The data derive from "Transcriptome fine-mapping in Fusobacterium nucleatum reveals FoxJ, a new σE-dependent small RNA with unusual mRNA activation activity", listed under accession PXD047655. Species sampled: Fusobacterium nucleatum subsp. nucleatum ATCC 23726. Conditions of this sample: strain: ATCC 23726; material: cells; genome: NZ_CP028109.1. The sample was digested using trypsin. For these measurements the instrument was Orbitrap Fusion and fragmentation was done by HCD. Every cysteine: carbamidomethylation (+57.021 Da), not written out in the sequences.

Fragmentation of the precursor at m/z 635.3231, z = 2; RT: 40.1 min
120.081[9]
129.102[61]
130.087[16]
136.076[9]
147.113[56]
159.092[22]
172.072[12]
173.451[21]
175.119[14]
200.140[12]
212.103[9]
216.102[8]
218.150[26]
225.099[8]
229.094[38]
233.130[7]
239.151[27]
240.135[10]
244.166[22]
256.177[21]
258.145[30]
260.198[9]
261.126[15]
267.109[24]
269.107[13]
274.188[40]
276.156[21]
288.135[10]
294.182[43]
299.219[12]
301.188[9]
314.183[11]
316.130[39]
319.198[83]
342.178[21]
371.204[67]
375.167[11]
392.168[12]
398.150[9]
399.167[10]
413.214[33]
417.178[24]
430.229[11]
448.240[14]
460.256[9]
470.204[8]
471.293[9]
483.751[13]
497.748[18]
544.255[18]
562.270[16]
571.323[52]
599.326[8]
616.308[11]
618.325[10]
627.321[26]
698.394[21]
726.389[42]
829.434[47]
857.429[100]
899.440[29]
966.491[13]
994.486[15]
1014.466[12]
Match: VRN[Deamidated]ANAVMHEK
Conf.: 99%
Not ruled out: nothing close
PTMs: deamidation on N3
Formula: C52H88N18O17S
Calculated mass: 1268.6296 Da
Mass error: +1.6 ppm
Share of listed intensity explained: 49%
Bond coverage: 7 of 10
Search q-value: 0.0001
Protein: Small ribosomal subunit protein uS8 (rpsH, Q8RIH0)
Peaks accounted for:
120.081[9] ?
129.102[61] y1-H2O
130.087[16] y1-NH3
136.076[9] ?
147.113[56] y1
159.092[22] ?
172.072[12] ?
173.451[21] ?
175.119[14] ?
200.140[12] ?
212.103[9] ?
216.102[8] ?
218.150[26] ?
225.099[8] ?
229.094[38] ?
233.130[7] ?
239.151[27] b2-NH3
240.135[10] ?
244.166[22] ?
256.177[21] b2
258.145[30] y2-H2O
260.198[9] ?
261.126[15] ?
267.109[24] ?
269.107[13] ?
274.188[40] ?
276.156[21] y2
288.135[10] ?
294.182[43] ?
299.219[12] ?
301.188[9] ?
314.183[11] ?
316.130[39] ?
319.198[83] ?
342.178[21] ?
371.204[67] b3
375.167[11] ?
392.168[12] ?
398.150[9] int. MHE
399.167[10] ?
413.214[33] y3
417.178[24] ?
430.229[11] ?
448.240[14] ?
460.256[9] ?
470.204[8] ?
471.293[9] ?
483.751[13] ?
497.748[18] b9++
544.255[18] y4
562.270[16] b10++
571.323[52] ?
599.326[8] a6
616.308[11] ?
618.325[10] ?
627.321[26] b6
698.394[21] a7
726.389[42] b7
829.434[47] a8
857.429[100] b8
899.440[29] y8
966.491[13] a9
994.486[15] b9
1014.466[12] y9